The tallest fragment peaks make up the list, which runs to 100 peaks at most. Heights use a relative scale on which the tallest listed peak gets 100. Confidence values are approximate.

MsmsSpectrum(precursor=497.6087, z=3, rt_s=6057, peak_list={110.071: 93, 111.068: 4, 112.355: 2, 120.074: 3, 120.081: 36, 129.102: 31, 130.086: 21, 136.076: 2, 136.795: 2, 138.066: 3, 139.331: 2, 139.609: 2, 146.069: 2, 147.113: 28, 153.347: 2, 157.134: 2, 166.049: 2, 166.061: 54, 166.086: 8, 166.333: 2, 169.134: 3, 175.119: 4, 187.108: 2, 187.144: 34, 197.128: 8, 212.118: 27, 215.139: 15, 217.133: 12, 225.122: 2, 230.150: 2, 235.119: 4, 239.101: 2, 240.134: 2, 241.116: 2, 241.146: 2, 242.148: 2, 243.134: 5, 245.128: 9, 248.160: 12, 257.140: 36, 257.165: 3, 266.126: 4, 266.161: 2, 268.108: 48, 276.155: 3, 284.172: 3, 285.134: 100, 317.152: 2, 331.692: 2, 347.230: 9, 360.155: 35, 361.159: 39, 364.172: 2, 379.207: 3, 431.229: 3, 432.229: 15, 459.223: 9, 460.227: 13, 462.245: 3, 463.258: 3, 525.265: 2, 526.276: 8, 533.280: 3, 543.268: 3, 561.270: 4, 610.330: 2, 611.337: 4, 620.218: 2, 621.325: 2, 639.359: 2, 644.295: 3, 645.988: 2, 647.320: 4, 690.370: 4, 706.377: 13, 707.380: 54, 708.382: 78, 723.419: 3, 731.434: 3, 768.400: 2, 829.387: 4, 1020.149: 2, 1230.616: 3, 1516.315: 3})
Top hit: HQLFLEPQTIHK
Reliability: near certain, 99%
Molecular formula: C69H107N19O18
Error: +0.1 ppm
Intensity explained: 25%
Backbone bonds with an ion: 7 of 11
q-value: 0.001
Species: Helicobacter pylori
Neutral mass: 1489.804 Da
Peaks accounted for: 110.07 [imm(H)]; 120.08 [imm(F)]; 129.10 [y1-H2O]; 130.09 [y1-NH3]; 147.11 [y1]; 241.15 [y4-NH3²⁺]; 266.13 [b2]; 266.16 [y2-H2O]; 284.17 [y2]; 379.21 [b3]; 526.28 [b4]; 639.36 [b5]; 706.38 [y6-NH3]; 723.42 [y6]; 768.40 [b6]

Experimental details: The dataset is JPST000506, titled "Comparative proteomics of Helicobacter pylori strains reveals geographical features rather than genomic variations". The digesting enzyme was trypsin.